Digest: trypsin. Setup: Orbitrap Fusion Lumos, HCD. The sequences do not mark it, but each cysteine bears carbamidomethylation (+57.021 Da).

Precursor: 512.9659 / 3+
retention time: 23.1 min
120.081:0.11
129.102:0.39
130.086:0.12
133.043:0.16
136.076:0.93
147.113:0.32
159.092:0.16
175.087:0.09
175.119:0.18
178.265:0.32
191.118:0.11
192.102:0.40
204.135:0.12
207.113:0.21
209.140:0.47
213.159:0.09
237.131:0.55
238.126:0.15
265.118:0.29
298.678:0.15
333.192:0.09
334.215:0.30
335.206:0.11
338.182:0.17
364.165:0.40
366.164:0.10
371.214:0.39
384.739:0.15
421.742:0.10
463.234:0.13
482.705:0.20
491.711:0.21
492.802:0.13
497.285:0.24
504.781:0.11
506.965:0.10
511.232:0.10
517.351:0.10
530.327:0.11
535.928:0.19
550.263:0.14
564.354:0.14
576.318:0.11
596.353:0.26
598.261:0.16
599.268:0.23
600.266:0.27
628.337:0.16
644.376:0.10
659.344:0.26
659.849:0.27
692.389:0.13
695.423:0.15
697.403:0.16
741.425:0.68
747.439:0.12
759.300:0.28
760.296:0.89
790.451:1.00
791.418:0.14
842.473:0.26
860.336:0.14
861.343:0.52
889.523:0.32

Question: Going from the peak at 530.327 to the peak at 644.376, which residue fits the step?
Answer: A difference of 114.049 is observed; it matches asparagine (N), residue mass 114.043.

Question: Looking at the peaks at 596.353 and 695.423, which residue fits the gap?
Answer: A residue mass of 99.068, that of valine (V), matches the observed gap of 99.070.

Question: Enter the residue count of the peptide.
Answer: 14 residues in total.

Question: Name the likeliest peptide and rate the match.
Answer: RKPDVVTPNGLNVK (confident)

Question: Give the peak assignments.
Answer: {"y1-H2O": 129.10, "y1-NH3": 130.09, "y1": 147.11, "b5^2+": 298.68, "y7^2+": 371.21, "y8^2+": 421.74, "b4": 497.29, "parent-H2O^3+": 506.97, "y5": 530.33, "b5": 596.35, "y6": 644.38, "b6": 695.42, "y7": 741.43, "y8": 842.47}

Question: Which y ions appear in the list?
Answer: y1, y5, y6, y7 and y8.

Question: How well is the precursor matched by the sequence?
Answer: Calculated m/z 512.9667 implies an error of -1.6 ppm.

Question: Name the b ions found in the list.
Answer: b4, b5 and b6.

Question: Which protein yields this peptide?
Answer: Glycogen [starch] synthase, liver (Gys2, Q8VCB3), residues 272 to 285.